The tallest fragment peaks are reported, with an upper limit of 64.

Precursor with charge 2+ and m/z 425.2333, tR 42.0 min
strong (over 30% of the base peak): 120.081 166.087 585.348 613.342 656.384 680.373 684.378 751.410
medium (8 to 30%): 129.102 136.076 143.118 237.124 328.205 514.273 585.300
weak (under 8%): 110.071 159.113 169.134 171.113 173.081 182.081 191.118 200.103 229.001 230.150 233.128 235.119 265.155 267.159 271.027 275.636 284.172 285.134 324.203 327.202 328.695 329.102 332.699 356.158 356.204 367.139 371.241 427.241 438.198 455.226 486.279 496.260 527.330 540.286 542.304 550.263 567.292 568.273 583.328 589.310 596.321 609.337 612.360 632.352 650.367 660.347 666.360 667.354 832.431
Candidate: AQRASVAF
Conf.: 99%
Chemical formula: C37H60N12O11
Matched intensity: 68%
Bonds covered: 6 of 7
Source protein: Exosome complex exonuclease RRP44 (DIS3, Q9Y2L1)
Position in protein: 827-834
Protein's organism: Homo sapiens
Observed mass: 848.452 Da
Order not fixed by the main ion series: A1-Q2
Identified fragments:
166.087	y1
237.124	y2
650.367	y6
200.103	b2
356.204	b3
427.241	b4
514.273	b5
613.342	b6
684.378	b7
632.352	y6-H2O
496.260	b5-H2O
596.321	b6-NH3
667.354	b7-NH3
328.205	a3
486.279	a5
585.348	a6
656.384	a7
143.118	int. VA-CO
171.113	int. VA
120.081	F immonium

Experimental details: The analysed material came from Homo sapiens. Conditions of this sample: material: primary tumor tissue (colon); clinical group: colorectal adenocarcinoma; extract: HLA class I peptides (W6/32 immunoprecipitation). Peptides analyzed as is, no protease digest. The peptides were measured on Orbitrap Ascend.